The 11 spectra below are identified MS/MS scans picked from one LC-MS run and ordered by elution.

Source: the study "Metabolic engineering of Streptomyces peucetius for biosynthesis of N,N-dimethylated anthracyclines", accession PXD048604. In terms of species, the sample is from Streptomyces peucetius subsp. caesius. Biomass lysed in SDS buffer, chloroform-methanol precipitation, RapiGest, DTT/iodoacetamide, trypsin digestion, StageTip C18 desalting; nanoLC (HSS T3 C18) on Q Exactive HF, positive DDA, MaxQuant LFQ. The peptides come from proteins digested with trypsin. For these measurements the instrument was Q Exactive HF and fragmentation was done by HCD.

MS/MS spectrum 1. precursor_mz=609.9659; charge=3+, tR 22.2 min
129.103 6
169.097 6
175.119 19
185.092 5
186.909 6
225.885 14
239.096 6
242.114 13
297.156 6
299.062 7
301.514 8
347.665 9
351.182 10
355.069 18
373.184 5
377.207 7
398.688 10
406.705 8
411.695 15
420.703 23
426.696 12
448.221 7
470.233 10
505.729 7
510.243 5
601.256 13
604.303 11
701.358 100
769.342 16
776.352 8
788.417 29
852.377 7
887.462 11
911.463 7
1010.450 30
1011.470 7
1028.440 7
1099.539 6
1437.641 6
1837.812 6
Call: AERDEPATASVPAQTER
Match probability: 0.90
Modified residues: none; Molecular formula: C74H122N24O30; Cleavages seen: 6 of 16; Order taken from the database: A1-E5, P6-A7, T8-A9, S10-V11, A13-E16
Interpreted peaks:
175.119	y1
604.303	y5
701.358	y6
351.182	y6²⁺
887.462	y8
601.256	b5
769.342	b7
852.377	b8-H2O
426.696	b8-H2O²⁺
1010.450	b10-H2O
505.729	b10-H2O²⁺
169.097	PA internal
297.156	PAQ internal

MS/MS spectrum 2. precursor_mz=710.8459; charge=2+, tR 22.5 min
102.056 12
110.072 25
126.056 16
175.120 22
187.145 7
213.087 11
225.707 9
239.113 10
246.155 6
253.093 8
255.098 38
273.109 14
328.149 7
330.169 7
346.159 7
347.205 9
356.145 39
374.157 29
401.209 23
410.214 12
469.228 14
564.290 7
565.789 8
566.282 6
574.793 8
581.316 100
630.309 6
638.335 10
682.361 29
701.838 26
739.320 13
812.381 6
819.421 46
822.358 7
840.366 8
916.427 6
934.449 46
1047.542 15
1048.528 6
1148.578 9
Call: (+42.01)-TETIDHTPHTAR
Match probability: 0.99
Modified residues: acetylation on the N-terminus; Molecular formula: C59H93N19O22; Cleavages seen: 9 of 11; Order taken from the database: T1-E2, P8-H9
Interpreted peaks:
175.120	y1
246.155	y2
347.205	y3
581.316	y5
682.361	y6
819.421	y7
410.214	y7²⁺
934.449	y8
1047.542	y9
1148.578	y10
574.793	y10²⁺
273.109	b2
374.157	b3
739.320	b6
840.366	b7
564.290	y5-NH3
401.209	y7-H2O²⁺
916.427	y8-H2O
565.789	y10-H2O²⁺
566.282	y10-NH3²⁺
630.309	y11-H2O²⁺
255.098	b2-H2O
356.145	b3-H2O
469.228	b4-H2O
822.358	b7-H2O
346.159	a3
812.381	a7
701.838	parent-H2O²⁺
239.113	HT internal
253.093	DH internal
330.169	TID internal
102.056	imm. E
110.072	imm. H

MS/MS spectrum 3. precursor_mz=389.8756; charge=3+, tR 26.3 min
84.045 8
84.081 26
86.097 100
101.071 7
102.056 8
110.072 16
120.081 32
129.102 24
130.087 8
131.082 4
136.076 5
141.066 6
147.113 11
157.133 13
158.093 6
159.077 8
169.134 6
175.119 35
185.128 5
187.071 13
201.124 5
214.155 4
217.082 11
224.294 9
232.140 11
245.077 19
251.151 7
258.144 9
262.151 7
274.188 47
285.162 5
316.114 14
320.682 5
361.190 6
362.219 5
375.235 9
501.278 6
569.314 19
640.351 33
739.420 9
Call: IADEVAGHLSR
Match probability: 0.99
Modified residues: none; Molecular formula: C49H82N16O17; Cleavages seen: 7 of 10; Order taken from the database: I1-A2, D3-E4, G7-H8
Interpreted peaks:
175.119	y1
262.151	y2
375.235	y3
569.314	y5
285.162	y5²⁺
640.351	y6
320.682	y6²⁺
739.420	y7
185.128	b2
158.093	y1-NH3
157.133	a2
159.077	AD-CO internal
187.071	AD internal
201.124	LS internal
217.082	DE-CO internal
245.077	DE internal
251.151	HL internal
316.114	ADE internal
84.045	imm. E-H2O
86.097	imm. L/I
102.056	imm. E
110.072	imm. H

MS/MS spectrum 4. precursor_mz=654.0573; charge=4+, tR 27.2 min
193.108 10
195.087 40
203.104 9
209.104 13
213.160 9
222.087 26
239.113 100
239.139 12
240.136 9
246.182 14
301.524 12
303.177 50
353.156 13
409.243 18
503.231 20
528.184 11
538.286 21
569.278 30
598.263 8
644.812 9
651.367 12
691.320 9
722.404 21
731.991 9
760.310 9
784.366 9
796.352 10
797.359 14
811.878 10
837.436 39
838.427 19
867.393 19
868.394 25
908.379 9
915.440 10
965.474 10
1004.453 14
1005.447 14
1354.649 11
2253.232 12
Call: THNSTSGVAHHMSGDEKDAIEYVK
Match probability: 0.90
Modified residues: none; Molecular formula: C109H169N33O40S; Cleavages seen: 10 of 23; Order taken from the database: T1-H2, S4-V8, A9-D15, E16-K17, V23-K24
Interpreted peaks:
246.182	y2
409.243	y3
538.286	y4
651.367	y5
722.404	y6
837.436	y7
915.440	y16²⁺
239.113	b2
353.156	b3
784.366	b8
760.310	b15²⁺

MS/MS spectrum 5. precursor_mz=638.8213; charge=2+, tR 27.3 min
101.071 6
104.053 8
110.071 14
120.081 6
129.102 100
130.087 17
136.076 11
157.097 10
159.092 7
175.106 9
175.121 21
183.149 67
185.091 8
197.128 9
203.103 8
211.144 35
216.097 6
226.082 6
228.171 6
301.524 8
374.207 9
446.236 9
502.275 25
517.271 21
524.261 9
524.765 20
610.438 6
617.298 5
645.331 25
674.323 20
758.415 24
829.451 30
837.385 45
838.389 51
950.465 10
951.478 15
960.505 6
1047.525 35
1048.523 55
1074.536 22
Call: TTGGMALQASSPR
Match probability: 0.99
Modified residues: none; Molecular formula: C51H89N17O19S; Cleavages seen: 7 of 12; Organism: Streptomyces peucetius; Order taken from the database: G3-M5, S10-P12
Interpreted peaks:
175.121	y1
446.236	y4
517.271	y5
645.331	y6
758.415	y7
829.451	y8
1074.536	y11
203.103	b2
185.091	b2-H2O
175.106	a2
216.097	TGG internal
101.071	imm. Q
104.053	imm. M
Looks chimeric with: KVPLYGDGGNVR, 2+, precursor 637.85. Ions: b2 228.171, y5 502.275, y6 617.298, y7 674.323, y8 837.385, y9 950.465, y10 1047.525

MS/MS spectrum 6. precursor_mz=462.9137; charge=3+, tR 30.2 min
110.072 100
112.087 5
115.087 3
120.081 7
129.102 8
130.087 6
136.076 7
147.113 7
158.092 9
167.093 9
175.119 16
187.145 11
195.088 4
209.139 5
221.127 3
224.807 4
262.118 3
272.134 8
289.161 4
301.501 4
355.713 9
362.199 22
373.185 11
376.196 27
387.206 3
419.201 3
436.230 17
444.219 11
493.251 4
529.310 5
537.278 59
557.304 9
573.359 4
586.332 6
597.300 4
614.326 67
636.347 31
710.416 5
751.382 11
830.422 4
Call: RTDALGHVTFGGR
Match probability: 0.99
Modified residues: none; Molecular formula: C59H95N21O18; Cleavages seen: 9 of 12; Order taken from the database: R1-D3
Interpreted peaks:
175.119	y1
289.161	y3
436.230	y4
537.278	y5
636.347	y6
387.206	y7²⁺
830.422	y8
373.185	b3
444.219	b4
557.304	b5
614.326	b6
751.382	b7
376.196	b7²⁺
158.092	y1-NH3
272.134	y3-NH3
419.201	y4-NH3
597.300	b6-NH3
529.310	a5
586.332	a6
167.093	GH-CO internal
195.088	GH internal
262.118	FGG internal
110.072	imm. H
112.087	imm. R-NH3
120.081	imm. F

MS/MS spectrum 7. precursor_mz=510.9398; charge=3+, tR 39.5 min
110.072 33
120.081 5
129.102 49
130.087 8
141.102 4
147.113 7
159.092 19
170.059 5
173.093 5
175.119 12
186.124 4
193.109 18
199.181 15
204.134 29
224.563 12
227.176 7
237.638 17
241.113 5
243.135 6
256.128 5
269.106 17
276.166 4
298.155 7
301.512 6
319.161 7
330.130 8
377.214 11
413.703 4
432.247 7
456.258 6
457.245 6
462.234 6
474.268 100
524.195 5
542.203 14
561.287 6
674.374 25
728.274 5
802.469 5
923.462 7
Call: LLAEEATESIPTTR
Match probability: 0.90
Modified residues: none; Molecular formula: C65H111N17O25; Cleavages seen: 6 of 13; Order taken from the database: A3-E8, S9-I10
Interpreted peaks:
175.119	y1
276.166	y2
377.214	y3
474.268	y4
237.638	y4²⁺
674.374	y6
227.176	b2
456.258	y4-H2O
457.245	y4-NH3
199.181	a2
330.130	AEE internal
Looks chimeric with: HMGTDWKIELDGK, 3+, precursor 510.59. Ions: y1 147.113, y2 204.134, b2 269.106, y3 319.161, y4 432.247, b5 542.203, y5 561.287, y7 802.469

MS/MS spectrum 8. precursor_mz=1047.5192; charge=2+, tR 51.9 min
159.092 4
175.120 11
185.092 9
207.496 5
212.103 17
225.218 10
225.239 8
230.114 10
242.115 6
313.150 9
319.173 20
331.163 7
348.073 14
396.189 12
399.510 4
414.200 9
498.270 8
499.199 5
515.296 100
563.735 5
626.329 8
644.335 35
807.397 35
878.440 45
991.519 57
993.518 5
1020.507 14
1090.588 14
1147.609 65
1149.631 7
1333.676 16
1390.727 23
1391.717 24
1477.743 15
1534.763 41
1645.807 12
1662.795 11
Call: ASATTQGSGWGVLAYEPVSGR
Match probability: 0.99
Modified residues: none; Molecular formula: C91H140N26O31; Cleavages seen: 16 of 20; Organism: Streptomyces peucetius; Order taken from the database: A1-A3, P17-V18, S19-G20
Interpreted peaks:
175.120	y1
319.173	y3
515.296	y5
644.335	y6
807.397	y7
878.440	y8
991.519	y9
1090.588	y10
1147.609	y11
1333.676	y12
1390.727	y13
1477.743	y14
1534.763	y15
1662.795	y16
230.114	b3
331.163	b4
498.270	y5-NH3
626.329	y6-H2O
1645.807	y16-NH3
212.103	b3-H2O
313.150	b4-H2O
414.200	b5-H2O
159.092	imm. W

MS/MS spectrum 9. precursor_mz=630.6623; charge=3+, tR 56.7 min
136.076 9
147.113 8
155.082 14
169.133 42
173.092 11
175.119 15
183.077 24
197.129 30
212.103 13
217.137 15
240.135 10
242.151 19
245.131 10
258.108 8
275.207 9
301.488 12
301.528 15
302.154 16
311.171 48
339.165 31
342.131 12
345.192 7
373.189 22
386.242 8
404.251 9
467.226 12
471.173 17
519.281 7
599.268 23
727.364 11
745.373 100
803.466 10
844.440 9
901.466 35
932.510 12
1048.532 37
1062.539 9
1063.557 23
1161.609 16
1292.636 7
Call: EAGVAGIMLFGVPEDEKK
Match probability: 0.99
Modified residues: none; Molecular formula: C84H136N20O27S; Cleavages seen: 11 of 17; Organism: Streptomyces peucetius; Order taken from the database: E1-G3, V4-I7, P13-E14
Interpreted peaks:
147.113	y1
275.207	y2
404.251	y3
519.281	y4
745.373	y6
373.189	y6²⁺
844.440	y7
901.466	y8
1048.532	y9
1161.609	y10
1292.636	y11
258.108	b3
386.242	y3-H2O
727.364	y6-H2O
183.077	b2-H2O
339.165	b4-H2O
467.226	b6-H2O
173.092	a2
169.133	VP-CO internal
197.129	VP internal
217.137	IM-CO internal
242.151	AGI internal
245.131	IM internal
302.154	GIM internal
342.131	PED internal
471.173	PEDE internal
599.268	PEDEK internal

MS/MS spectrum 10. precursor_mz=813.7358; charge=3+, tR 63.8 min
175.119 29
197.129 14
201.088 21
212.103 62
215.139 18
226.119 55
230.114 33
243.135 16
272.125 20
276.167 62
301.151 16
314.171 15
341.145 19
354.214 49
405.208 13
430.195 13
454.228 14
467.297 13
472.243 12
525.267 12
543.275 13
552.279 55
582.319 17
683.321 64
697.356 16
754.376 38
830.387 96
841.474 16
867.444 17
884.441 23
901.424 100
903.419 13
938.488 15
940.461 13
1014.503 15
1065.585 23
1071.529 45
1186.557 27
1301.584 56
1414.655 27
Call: ASAAELEPQKIDDGLAFMFETR
Match probability: 0.99
Modified residues: none; Molecular formula: C107H167N27O36S; Cleavages seen: 16 of 21; Order taken from the database: A1-A3, P8-I11
Interpreted peaks:
175.119	y1
276.167	y2
405.208	y3
552.279	y4
683.321	y5
830.387	y6
901.424	y7
1014.503	y8
1071.529	y9
1186.557	y10
1301.584	y11
884.441	y15²⁺
230.114	b3
301.151	b4
430.195	b5
543.275	b6
212.103	b3-H2O
525.267	b6-H2O
201.088	AE internal
215.139	EL-CO internal
226.119	PQ internal
243.135	EL internal
272.125	AAE internal
314.171	AEL internal
354.214	PQK internal
467.297	PQKI internal
472.243	KIDD internal
697.356	PQKIDD internal

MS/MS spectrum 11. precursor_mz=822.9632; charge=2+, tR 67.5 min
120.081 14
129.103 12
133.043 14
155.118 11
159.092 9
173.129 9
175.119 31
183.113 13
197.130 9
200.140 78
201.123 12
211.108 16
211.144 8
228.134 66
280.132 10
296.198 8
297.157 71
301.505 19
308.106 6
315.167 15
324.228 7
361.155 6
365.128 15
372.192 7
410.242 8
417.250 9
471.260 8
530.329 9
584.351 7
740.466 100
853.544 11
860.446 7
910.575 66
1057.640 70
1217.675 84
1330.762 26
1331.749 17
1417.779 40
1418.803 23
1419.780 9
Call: NLSLC(+57.02)FGLPLLLER
Match probability: 0.99
Modified residues: carbamidomethylation on C5; Molecular formula: C75H125N19O20S; Cleavages seen: 10 of 13; Order taken from the database: N1-L2, P9-L10, L12-E13
Interpreted peaks:
175.119	y1
417.250	y3
530.329	y4
740.466	y6
853.544	y7
910.575	y8
1057.640	y9
1217.675	y10
1330.762	y11
1417.779	y12
228.134	b2
315.167	b3
211.108	b2-NH3
297.157	b3-H2O
410.242	b4-H2O
200.140	a2
173.129	LS-CO internal
183.113	LS-H2O internal
201.123	LS internal
211.144	LP internal
308.106	C(+57.02)F internal
324.228	LPL internal
361.155	SLC(+57.02) internal
365.128	C(+57.02)FG internal
120.081	imm. F
133.043	imm. C(cam)